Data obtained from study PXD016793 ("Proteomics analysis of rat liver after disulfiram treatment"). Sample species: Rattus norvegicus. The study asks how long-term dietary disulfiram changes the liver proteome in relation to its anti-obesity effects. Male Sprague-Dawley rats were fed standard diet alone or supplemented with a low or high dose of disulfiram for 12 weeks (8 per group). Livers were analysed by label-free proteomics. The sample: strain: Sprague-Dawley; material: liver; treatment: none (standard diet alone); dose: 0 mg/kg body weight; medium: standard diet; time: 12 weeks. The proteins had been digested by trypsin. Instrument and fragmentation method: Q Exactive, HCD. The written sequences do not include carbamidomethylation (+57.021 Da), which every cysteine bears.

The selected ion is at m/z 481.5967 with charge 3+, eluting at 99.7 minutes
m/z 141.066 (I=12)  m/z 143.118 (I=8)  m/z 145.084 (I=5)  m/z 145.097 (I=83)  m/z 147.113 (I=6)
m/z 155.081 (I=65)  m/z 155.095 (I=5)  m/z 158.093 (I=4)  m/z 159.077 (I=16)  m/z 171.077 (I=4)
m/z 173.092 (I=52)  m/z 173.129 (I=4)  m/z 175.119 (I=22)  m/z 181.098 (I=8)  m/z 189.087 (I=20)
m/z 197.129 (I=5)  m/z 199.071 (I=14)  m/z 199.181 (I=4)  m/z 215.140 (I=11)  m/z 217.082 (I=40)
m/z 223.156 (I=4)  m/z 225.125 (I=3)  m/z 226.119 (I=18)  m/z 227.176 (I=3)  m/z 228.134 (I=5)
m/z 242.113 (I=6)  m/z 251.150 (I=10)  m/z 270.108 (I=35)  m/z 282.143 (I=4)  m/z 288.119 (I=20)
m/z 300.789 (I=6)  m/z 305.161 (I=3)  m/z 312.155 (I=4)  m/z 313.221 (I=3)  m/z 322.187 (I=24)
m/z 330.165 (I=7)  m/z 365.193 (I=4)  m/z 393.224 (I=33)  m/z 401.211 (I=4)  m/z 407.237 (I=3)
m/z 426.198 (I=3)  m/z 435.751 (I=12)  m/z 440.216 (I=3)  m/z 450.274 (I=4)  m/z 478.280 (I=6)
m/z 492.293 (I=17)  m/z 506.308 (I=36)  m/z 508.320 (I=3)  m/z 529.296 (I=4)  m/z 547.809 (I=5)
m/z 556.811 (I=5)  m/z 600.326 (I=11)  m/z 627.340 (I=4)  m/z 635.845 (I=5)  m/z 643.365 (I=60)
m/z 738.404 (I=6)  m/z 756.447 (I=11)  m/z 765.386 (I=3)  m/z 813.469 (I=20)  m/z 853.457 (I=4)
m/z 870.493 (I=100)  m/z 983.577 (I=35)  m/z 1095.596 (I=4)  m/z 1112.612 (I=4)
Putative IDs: {"ATASELGGIHLAFR": "99%"}
Mods: none; Molecular formula: C64H103N19O19; Calculated mass: 1441.7678 Da; Error: +0.4 ppm; Backbone bonds with an ion: 12 of 13; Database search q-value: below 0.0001; Species: Rattus norvegicus
Peak assignments:
ion	m/z
internal-AS-H2O	141.066
a_2	145.097
b_2-H2O	155.081
y_1-NH3	158.093
internal-AS	159.077
b_2	173.092
y_1	175.119
internal-SE-CO	189.087
internal-SE-H2O	199.071
internal-SE	217.082
internal-IH-CO	223.156
b_3-H2O	226.119
internal-LGG	228.134
internal-IH	251.150
internal-ASE-H2O	270.108
internal-ASE	288.119
y_2-NH3	305.161
internal-SEL-H2O	312.155
y_2	322.187
internal-SEL	330.165
internal-GGIH	365.193
y_3	393.224
y_7^2	407.237
y_8^2	435.751
y_9^2	492.293
y_4	506.308
y_10-H2O^2	547.809
y_10^2	556.811
y_11^2	600.326
y_12-NH3^2	627.340
y_12^2	635.845
y_5	643.365
y_6	756.447
y_7	813.469
y_8-NH3	853.457
y_8	870.493
y_9	983.577
y_10-NH3	1095.596
y_10	1112.612